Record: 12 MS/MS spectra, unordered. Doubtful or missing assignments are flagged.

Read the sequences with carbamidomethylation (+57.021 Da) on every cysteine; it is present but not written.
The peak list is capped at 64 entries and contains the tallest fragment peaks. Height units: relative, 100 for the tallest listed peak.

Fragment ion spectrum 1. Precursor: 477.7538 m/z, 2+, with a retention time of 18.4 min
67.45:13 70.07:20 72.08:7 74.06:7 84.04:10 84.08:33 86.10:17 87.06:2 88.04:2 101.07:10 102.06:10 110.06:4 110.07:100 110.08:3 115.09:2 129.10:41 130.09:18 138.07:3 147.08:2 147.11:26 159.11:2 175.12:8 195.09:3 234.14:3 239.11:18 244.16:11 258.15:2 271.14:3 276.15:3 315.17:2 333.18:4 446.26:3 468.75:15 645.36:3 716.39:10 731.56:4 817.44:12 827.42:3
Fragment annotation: 147.11 is y1 +K | 276.15 is y2 +E | 333.18 is y3 +G | 446.26 is y4 +L | 645.36 is y6 +AQ | 716.39 is y7 +A | 817.44 is y8 +T | 239.11 is b2 +HT | 129.10 is y1-H2O | 130.09 is y1-NH3 | 258.15 is y2-H2O | 315.17 is y3-H2O | 468.75 is p-H2O^2+ | 271.14 is internal-AAQ | 74.06 is imm T | 84.04 is imm E-H2O | 84.08 is imm K-NH3 | 86.10 is imm L/I | 101.07 is imm Q | 102.06 is imm E | 110.07 is imm H
Hits:
  HTAAQLGEK: 0.99

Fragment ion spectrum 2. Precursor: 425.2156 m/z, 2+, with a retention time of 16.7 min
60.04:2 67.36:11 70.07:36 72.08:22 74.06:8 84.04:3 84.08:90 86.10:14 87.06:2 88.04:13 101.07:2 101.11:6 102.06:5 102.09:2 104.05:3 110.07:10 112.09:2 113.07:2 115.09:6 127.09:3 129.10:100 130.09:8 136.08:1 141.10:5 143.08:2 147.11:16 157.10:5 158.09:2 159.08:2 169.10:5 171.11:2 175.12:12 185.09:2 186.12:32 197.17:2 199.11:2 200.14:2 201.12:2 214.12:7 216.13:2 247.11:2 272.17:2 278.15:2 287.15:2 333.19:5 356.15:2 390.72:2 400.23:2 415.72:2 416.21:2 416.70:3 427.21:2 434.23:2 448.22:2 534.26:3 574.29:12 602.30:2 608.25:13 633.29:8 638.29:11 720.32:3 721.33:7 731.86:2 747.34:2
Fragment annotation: 175.12 is y1 +R | 333.19 is y3 +SA | 448.22 is y4 +D | 608.25 is y5 +C | 721.33 is y6 +L | 158.09 is y1-NH3 | 101.11 is a1 | 416.21 is p-H2O^2+ | 416.70 is p-NH3^2+ | 60.04 is imm S | 84.08 is imm K-NH3 | 86.10 is imm L/I | 88.04 is imm D | 112.09 is imm R-NH3
Hits:
  KLCDSAR: 0.90

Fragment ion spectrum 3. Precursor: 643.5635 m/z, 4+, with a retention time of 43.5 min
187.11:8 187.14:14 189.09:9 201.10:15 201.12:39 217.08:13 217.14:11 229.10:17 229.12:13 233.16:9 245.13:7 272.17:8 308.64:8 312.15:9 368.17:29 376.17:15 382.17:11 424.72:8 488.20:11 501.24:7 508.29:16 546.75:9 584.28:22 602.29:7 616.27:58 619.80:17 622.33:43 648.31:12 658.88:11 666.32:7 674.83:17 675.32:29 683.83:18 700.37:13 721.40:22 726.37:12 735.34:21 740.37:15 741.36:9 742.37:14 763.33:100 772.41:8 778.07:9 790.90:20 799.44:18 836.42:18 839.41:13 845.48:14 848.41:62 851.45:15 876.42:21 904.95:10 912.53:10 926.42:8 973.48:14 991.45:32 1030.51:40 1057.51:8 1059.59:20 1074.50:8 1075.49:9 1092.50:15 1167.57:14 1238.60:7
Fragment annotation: 508.29 is y4 | 622.33 is y5 +N | 721.40 is y6 +V | 836.42 is y7 +D | 973.48 is y8 +H | 1030.51 is y9 +G | 1167.57 is y10 +H | 584.28 is y10^2+ | 1238.60 is y11 +A | 619.80 is y11^2+ | 683.83 is y12^2+ +Q | 740.37 is y13^2+ +L | 790.90 is y14^2+ +T | 848.41 is y15^2+ +D | 904.95 is y16^2+ +L | 217.08 is b2 +DT | 488.20 is b4 +RD | 616.27 is b5 +Q | 308.64 is b5^2+ | 763.33 is b6 +F | 382.17 is b6^2+ | 876.42 is b7 +L | 991.45 is b8 +D | 1092.50 is b9 +T | 546.75 is b9^2+ | 674.83 is y12-H2O^2+ | 675.32 is y12-NH3^2+ | 839.41 is y15-H2O^2+ | 189.09 is a2 | 735.34 is a6 | 201.12 is internal-LD-CO | 229.12 is internal-LD | 501.24 is internal-TRDQ
Hits:
  DTRDQFLDTLQAHGHDVNSFVR: 0.99

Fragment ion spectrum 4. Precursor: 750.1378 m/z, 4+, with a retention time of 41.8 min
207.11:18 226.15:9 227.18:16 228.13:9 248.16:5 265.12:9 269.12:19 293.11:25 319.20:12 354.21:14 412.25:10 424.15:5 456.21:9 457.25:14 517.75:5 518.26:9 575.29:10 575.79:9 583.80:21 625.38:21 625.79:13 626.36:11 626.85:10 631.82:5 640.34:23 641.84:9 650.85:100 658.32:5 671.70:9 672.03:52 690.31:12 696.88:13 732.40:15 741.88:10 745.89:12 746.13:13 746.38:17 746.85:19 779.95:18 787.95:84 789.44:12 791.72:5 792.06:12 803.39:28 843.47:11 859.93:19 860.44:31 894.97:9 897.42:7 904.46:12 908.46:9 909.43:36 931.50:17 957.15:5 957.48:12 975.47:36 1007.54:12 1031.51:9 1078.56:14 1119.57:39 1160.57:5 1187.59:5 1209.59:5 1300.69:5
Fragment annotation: 248.16 is y2 +TK | 319.20 is y3 +A | 897.42 is y8 | 517.75 is y9^2+ +H | 625.79 is y11^2+ +TD | 690.31 is y12^2+ +E | 746.85 is y13^2+ +I | 803.39 is y14^2+ +I | 859.93 is y15^2+ +I | 791.72 is y21^3+ | 957.15 is y25^3+ | 625.38 is b5 | 583.80 is b10^2+ | 640.34 is b11^2+ +L | 696.88 is b12^2+ +I | 518.26 is b9-NH3^2+ | 575.29 is b10-NH3^2+ | 631.82 is b11-NH3^2+ | 792.06 is y21^3+ isotope | 957.48 is y25^3+ isotope
Hits:
  KFVIHPESNNLIIIETDHNAYTEATK: 0.90

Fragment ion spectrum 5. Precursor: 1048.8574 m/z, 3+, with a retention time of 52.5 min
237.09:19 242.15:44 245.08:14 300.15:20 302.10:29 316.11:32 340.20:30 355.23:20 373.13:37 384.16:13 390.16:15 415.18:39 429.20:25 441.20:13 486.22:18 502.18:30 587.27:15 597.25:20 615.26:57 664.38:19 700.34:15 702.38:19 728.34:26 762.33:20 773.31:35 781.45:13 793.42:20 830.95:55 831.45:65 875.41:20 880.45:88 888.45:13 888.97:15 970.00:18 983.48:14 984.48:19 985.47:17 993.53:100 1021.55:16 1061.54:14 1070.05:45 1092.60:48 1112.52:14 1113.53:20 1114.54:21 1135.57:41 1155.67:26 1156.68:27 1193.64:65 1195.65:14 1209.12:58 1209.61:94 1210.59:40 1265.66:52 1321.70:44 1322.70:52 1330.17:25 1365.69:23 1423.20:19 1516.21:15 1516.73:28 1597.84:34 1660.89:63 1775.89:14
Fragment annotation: 664.38 is y5 | 793.42 is y6 +E | 880.45 is y7 +S | 993.53 is y8 +I | 1092.60 is y9 +V | 1193.64 is y10 +T | 1321.70 is y11 +Q | 1660.89 is y14 +PNK | 830.95 is y14^2+ | 888.45 is y15^2+ +D | 970.00 is y16^2+ +Y | 1070.05 is y18^2+ +SL | 1135.57 is y19^2+ +M | 1209.12 is y20^2+ +F | 1265.66 is y21^2+ +L | 1330.17 is y22^2+ +E | 1365.69 is y23^2+ +A | 1423.20 is y24^2+ +D | 300.15 is b3 +IGE | 415.18 is b4 +D | 486.22 is b5 +A | 615.26 is b6 +E | 728.34 is b7 +L | 875.41 is b8 +F | 1061.54 is y18-NH3^2+ | 597.25 is b6-H2O | 587.27 is a6 | 700.34 is a7 | 245.08 is internal-ED | 302.10 is internal-GED | 316.11 is internal-EDA | 340.20 is internal-PNK | 373.13 is internal-GEDA | 429.20 is internal-DAEL | 831.45 is y14^2+ isotope | 1322.70 is y11 isotope
Hits:
  IGEDAELFMSLYDPNKQTVISENYLVR: 0.99

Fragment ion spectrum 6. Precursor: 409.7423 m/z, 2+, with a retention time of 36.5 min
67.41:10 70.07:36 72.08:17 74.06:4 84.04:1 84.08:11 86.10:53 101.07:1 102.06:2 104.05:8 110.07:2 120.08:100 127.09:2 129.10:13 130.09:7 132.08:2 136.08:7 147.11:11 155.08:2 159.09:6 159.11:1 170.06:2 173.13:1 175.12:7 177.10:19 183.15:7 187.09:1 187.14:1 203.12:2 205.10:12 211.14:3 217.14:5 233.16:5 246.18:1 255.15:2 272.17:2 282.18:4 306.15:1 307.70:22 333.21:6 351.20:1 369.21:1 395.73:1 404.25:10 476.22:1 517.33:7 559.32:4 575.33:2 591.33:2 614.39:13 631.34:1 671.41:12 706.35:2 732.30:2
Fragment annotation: 147.11 is y1 +K | 246.18 is y2 +V | 333.21 is y3 +S | 404.25 is y4 +A | 517.33 is y5 +L | 614.39 is y6 +P | 307.70 is y6^2+ | 671.41 is y7 +G | 205.10 is b2 +FG | 129.10 is y1-H2O | 130.09 is y1-NH3 | 187.09 is b2-H2O | 177.10 is a2 | 127.09 is internal-GP-CO | 155.08 is internal-GP | 183.15 is internal-PL-CO | 211.14 is internal-PL | 282.18 is internal-PLA | 369.21 is internal-PLAS | 70.07 is imm P | 72.08 is imm V | 84.08 is imm K-NH3 | 86.10 is imm L/I | 120.08 is imm F
Hits:
  FGPLASVK: 0.98

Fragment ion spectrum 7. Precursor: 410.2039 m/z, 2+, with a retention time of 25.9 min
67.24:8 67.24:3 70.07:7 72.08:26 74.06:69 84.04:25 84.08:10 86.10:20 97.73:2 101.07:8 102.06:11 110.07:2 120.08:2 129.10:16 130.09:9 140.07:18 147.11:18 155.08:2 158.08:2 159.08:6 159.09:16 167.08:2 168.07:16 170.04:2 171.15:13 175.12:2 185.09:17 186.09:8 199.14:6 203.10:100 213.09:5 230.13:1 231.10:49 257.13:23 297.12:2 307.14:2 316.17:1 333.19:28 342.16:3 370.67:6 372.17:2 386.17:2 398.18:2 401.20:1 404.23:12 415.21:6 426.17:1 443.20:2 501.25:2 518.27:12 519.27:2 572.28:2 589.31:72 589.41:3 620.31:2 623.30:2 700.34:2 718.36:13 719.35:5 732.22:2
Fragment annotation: 175.12 is y1 +R | 589.31 is y5 | 718.36 is y6 +E | 231.10 is b2 +TE | 572.28 is y5-NH3 | 700.34 is y6-H2O | 213.09 is b2-H2O | 74.06 is a1 | 203.10 is a2 | 401.20 is p-H2O^2+ | 155.08 is internal-GP | 70.07 is imm P | 84.04 is imm E-H2O | 102.06 is imm E
Hits:
  TEYGPPR: 0.80
  other: 0.20

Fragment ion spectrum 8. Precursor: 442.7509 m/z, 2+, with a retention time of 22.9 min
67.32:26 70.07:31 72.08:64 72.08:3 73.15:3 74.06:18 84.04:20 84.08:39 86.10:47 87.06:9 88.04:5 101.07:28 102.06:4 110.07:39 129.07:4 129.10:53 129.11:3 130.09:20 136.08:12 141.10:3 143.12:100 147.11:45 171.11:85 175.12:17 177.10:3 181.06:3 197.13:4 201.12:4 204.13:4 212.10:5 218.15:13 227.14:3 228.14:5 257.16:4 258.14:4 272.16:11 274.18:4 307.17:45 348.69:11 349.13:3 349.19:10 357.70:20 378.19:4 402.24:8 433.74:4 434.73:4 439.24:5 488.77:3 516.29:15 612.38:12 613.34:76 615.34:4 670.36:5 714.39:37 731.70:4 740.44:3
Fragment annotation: 175.12 is y1 +R | 274.18 is y2 +V | 402.24 is y3 +Q | 516.29 is y4 +N | 613.34 is y5 +P | 307.17 is y5^2+ | 714.39 is y6 +T | 357.70 is y6^2+ | 171.11 is b2 +AV | 272.16 is b3 +T | 257.16 is y2-NH3 | 348.69 is y6-H2O^2+ | 349.19 is y6-NH3^2+ | 143.12 is a2 | 433.74 is p-H2O^2+ | 201.12 is internal-VT | 212.10 is internal-PN | 228.14 is internal-QV | 70.07 is imm P | 72.08 is imm V | 74.06 is imm T | 84.04 is imm Q-NH3 | 87.06 is imm N | 101.07 is imm Q
Hits:
  AVTPNQVR: 0.99

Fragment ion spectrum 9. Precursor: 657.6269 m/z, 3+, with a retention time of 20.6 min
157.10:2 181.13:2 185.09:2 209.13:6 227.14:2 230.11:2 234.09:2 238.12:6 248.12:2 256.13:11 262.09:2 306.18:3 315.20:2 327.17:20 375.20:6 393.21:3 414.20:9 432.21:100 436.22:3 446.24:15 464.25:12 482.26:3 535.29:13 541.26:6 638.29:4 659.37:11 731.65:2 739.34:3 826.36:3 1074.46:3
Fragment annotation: 638.29 is y6 | 739.34 is y7 +T | 826.36 is y8 +S | 1074.46 is b10 | 230.11 is a2
Hits:
  EQTRPSCSAGASTSTAM(ox)GR: 0.60
  other: 0.40

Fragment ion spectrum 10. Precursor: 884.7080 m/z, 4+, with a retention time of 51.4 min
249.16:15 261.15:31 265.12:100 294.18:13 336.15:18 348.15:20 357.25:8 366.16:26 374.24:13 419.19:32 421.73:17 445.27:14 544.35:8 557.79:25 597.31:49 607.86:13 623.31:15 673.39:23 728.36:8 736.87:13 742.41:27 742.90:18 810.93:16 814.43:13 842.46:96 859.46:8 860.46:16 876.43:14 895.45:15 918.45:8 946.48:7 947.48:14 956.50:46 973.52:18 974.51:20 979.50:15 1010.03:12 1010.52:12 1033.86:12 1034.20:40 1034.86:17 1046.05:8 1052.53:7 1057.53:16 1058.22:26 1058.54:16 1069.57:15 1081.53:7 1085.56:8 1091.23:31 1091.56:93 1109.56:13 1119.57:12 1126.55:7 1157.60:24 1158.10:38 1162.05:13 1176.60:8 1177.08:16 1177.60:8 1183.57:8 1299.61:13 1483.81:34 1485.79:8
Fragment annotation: 261.15 is y2 +NK | 374.24 is y3 +L | 445.27 is y4 +A | 544.35 is y5 +V | 673.39 is y6 +E | 973.52 is y9 +NSV | 607.86 is y11^2+ +LK | 1483.81 is y14 +PGD | 742.41 is y14^2+ | 810.93 is y15^2+ +H | 860.46 is y16^2+ +V | 974.51 is y18^2+ +EV | 1010.03 is y19^2+ +A | 1176.60 is y22^2+ +DFA | 946.48 is y26^3+ | 979.50 is y27^3+ +V | 1033.86 is y28^3+ +Y | 1057.53 is y29^3+ +A | 1091.23 is y30^3+ +T | 265.12 is b2 +TY | 366.16 is b3 +T | 1299.61 is b11 | 842.46 is y8-NH3 | 421.73 is y8-NH3^2+ | 956.50 is y9-NH3 | 348.15 is b3-H2O | 419.19 is b4-H2O | 336.15 is internal-YTA | 1034.20 is y28^3+ isotope | 1091.56 is y30^3+ isotope
Hits:
  TYTAYVDLEKDFAAEVVHPGDLKNSVEVALNK: 0.99

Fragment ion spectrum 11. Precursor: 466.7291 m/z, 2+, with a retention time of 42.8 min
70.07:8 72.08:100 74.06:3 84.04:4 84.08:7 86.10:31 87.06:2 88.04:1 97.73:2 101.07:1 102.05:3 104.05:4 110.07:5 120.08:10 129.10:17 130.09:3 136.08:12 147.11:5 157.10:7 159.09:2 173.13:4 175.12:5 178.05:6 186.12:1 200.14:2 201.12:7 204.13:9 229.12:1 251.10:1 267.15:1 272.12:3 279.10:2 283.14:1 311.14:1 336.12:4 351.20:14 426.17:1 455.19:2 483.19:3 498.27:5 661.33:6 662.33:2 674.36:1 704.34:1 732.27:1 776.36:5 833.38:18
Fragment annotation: 147.11 is y1 +K | 204.13 is y2 +G | 351.20 is y3 +F | 498.27 is y4 +F | 661.33 is y5 +Y | 776.36 is y6 +D | 833.38 is y7 +G | 157.10 is b2 +VG | 272.12 is b3 +D | 130.09 is y1-NH3 | 186.12 is y2-H2O | 129.10 is a2 | 251.10 is internal-DY-CO | 279.10 is internal-DY | 283.14 is internal-YF-CO | 311.14 is internal-YF | 336.12 is internal-GDY | 426.17 is internal-DYF | 483.19 is internal-GDYF | 72.08 is imm V | 84.08 is imm K-NH3 | 88.04 is imm D | 120.08 is imm F | 136.08 is imm Y
Hits:
  VGDYFFGK: 0.99

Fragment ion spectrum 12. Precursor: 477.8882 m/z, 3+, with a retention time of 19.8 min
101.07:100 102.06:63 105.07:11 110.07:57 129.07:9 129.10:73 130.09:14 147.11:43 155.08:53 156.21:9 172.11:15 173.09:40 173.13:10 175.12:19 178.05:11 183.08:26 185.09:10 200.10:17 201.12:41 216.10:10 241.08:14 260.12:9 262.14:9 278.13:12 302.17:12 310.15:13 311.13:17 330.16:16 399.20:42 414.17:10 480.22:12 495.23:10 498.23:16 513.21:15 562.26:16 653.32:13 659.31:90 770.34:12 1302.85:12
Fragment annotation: 147.11 is y1 +K | 262.14 is y2 +D | 399.20 is y3 +H | 562.26 is y4 +Y | 659.31 is y5 +P | 330.16 is y5^2+ | 200.10 is b2 +QA | 129.10 is y1-H2O | 130.09 is y1-NH3 | 770.34 is y6-H2O | 183.08 is b2-NH3 | 310.15 is b3-H2O | 311.13 is b3-NH3 | 498.23 is b5-H2O | 101.07 is a1 | 172.11 is a2 | 216.10 is internal-SQ | 513.21 is internal-PYHD | 102.06 is imm E | 110.07 is imm H
Hits:
  QAQTSQEPYHDK: 0.99

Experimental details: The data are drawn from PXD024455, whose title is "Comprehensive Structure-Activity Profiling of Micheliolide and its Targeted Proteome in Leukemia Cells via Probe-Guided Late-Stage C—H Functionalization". The sample comes from Homo sapiens. The sample: strain: M9-ENL1; material: cell lysate; extract: neutravidin pull-down with biotinylated micheliolide probe. The sample was digested using trypsin. MS/MS on Q Exactive Plus, fragmentation by HCD.